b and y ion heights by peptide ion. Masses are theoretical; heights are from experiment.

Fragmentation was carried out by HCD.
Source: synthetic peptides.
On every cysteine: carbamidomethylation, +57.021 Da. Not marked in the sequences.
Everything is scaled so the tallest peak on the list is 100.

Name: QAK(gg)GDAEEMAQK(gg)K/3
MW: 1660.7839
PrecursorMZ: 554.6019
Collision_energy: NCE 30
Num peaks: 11
147.113 27 y1
294.677 8 y4^2
360.197 10 y5^2
389.251 45 y2
442.241 37 b3
517.309 38 y3
588.346 100 y4
719.387 64 y5
814.369 13 b7
848.429 31 y6
943.412 19 b8

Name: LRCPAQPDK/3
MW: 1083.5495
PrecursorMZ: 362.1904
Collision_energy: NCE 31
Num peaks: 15
147.113 33 y1
180.100 9 y3^2
215.615 15 b3^2
244.129 7 y4^2
262.140 45 y2
264.142 7 b4^2
270.192 21 b2
299.660 4 b5^2
359.193 67 y3
430.223 100 b3
486.240 1 y8^2
487.251 2 y4
558.288 3 y5
598.313 44 b5
726.372 4 b6

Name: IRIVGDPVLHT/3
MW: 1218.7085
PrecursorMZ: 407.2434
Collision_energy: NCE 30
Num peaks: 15
120.066 15 y1
257.124 49 y2
270.192 25 b2
283.668 68 y5^2
327.700 7 b6^2
341.182 3 y6^2
370.208 31 y3
383.277 31 b3
469.277 20 y4
482.345 17 b4
539.366 35 b5
566.330 31 y5
654.393 100 b6
738.378 3 y7
751.446 6 b7

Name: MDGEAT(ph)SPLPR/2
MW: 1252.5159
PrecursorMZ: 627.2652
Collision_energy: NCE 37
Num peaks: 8
175.119 34 y1
247.075 50 b2
272.172 57 y2
304.096 36 b3
385.256 11 y3
433.139 9 b4
482.309 100 y4
569.341 58 y5

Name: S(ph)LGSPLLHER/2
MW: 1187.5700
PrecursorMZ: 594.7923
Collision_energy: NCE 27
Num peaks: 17
175.119 7 y1
281.090 9 b2
304.162 12 y2
338.111 5 b3
382.724 43 y6^2
425.143 7 b4
426.240 38 y7^2
441.220 23 y3
454.751 38 y8^2
511.293 14 y9^2
554.305 17 y4
635.280 2 b6
667.389 7 y5
764.441 100 y6
851.473 43 y7
885.423 1 b8
908.495 33 y8

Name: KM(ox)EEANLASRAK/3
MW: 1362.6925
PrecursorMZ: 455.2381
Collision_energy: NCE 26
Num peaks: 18
266.664 13 y5^2
303.134 3 b5^2
323.206 15 y6^2
360.155 13 b6^2
380.227 5 y7^2
415.746 3 y8^2
416.697 8 b7^2
461.283 67 y4
532.320 100 y5
534.223 13 b4
544.788 8 y10^2
605.260 21 b5
609.301 5 b11^2
618.306 21 y11^2
645.404 18 y6
719.303 46 b6
759.447 3 y7
832.387 8 b7

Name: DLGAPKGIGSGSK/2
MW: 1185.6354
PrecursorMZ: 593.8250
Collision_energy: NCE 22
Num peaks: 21
147.113 7 y1
229.118 15 b2
234.145 3 y2
286.140 50 b3
291.166 3 y3
357.177 43 b4
415.740 25 y9^2
435.220 7 y5
451.259 9 y10^2
479.769 62 y11^2
520.772 2 b12^2
536.311 100 y12^2
548.304 2 y6
582.325 2 b6
605.325 11 y7
752.430 2 b8
830.473 77 y9
896.484 2 b10
901.510 2 y10
953.505 2 b11
958.532 14 y11

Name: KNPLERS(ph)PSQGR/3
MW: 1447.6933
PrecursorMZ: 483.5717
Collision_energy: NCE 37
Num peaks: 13
175.119 21 y1
232.140 10 y2
243.145 15 b2
272.646 3 y5^2
360.199 10 y3
434.195 6 y7^2
447.231 6 y4
453.282 1 b4
498.717 3 y8^2
544.284 100 y5
603.785 51 y10^2
660.806 10 y11^2
711.282 1 y6

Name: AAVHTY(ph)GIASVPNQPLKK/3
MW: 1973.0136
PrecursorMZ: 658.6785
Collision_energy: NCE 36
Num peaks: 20
143.081 1 b2
147.113 13 y1
242.150 9 b3
275.208 7 y2
379.209 11 b4
390.657 2 b7^2
412.753 32 y7^2
447.199 2 b8^2
480.257 8 b5
485.345 38 y4
526.234 2 b10^2
723.286 14 b6
727.446 16 y6
780.308 41 b7
824.499 100 y7
893.392 41 b8
923.567 2 y8
964.429 20 b9
1010.599 4 y9
1051.461 9 b10

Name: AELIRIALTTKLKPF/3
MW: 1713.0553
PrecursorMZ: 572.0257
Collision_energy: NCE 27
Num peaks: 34
166.086 30 y1
201.087 43 b2
263.139 65 y2
292.182 4 b5^2
314.171 8 b3
316.710 5 y5^2
348.724 6 b6^2
367.234 16 y6^2
384.242 17 b7^2
391.234 9 y3
417.758 29 y7^2
440.784 5 b8^2
474.300 7 y8^2
491.308 5 b9^2
504.318 14 y4
509.818 3 y9^2
566.360 100 y10^2
583.356 5 b5
605.880 4 b11^2
632.413 14 y5
644.411 7 y11^2
662.422 14 b12^2
696.440 7 b6
700.953 19 y12^2
726.469 34 b13^2
733.461 20 y6
757.495 71 y13^2
767.477 30 b7
822.016 14 y14^2
834.508 21 y7
880.561 23 b8
947.592 8 y8
981.609 10 b9
1082.657 7 b10

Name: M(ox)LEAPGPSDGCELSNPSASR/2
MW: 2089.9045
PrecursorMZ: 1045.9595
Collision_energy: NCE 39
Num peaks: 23
175.119 18 y1
261.127 84 b2
262.151 11 y2
333.188 9 y3
390.169 85 b3
420.220 6 y4
461.206 6 b4
517.273 79 y5
631.316 26 y6
718.348 47 y7
738.823 9 y14^2
815.860 11 y16^2
831.432 36 y8
960.474 20 y9
1120.505 14 y10
1177.527 100 y11
1292.554 22 y12
1379.586 17 y13
1476.638 17 y14
1533.660 22 y15
1630.713 48 y16
1701.750 4 y17
1830.792 1 y18

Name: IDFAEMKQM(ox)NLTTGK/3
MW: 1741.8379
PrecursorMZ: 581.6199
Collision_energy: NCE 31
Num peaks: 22
147.113 13 y1
204.134 31 y2
229.118 76 b2
305.182 34 y3
376.187 14 b3
406.230 32 y4
447.224 2 b4
454.729 2 y8^2
518.776 22 y9^2
584.297 50 y10^2
633.357 11 y6
648.818 43 y11^2
684.336 78 y12^2
757.871 100 y13^2
780.392 14 y7
798.873 1 b14^2
815.384 87 y14^2
908.451 21 y8
1036.546 11 y9
1167.586 7 y10
1296.629 3 y11
1367.666 2 y12

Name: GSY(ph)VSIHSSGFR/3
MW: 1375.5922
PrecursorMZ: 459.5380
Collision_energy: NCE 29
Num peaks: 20
145.061 15 b2
175.119 9 y1
277.140 8 y5^2
322.187 1 y2
345.670 60 y6^2
379.209 7 y3
388.090 15 b3
402.212 12 y7^2
412.671 4 b7^2
445.728 49 y8^2
466.241 25 y4
487.159 4 b4
495.262 42 y9^2
553.273 100 y5
574.191 5 b5
616.777 50 y10^2
660.293 3 y11^2
690.332 47 y6
803.416 7 y7
890.448 15 y8

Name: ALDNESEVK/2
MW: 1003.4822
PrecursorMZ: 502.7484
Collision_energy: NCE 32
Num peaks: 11
147.113 8 y1
185.128 25 b2
246.181 13 y2
300.155 5 b3
375.224 3 y3
462.256 15 y4
467.230 3 y8^2
591.298 8 y5
705.341 24 y6
820.368 100 y7
933.452 5 y8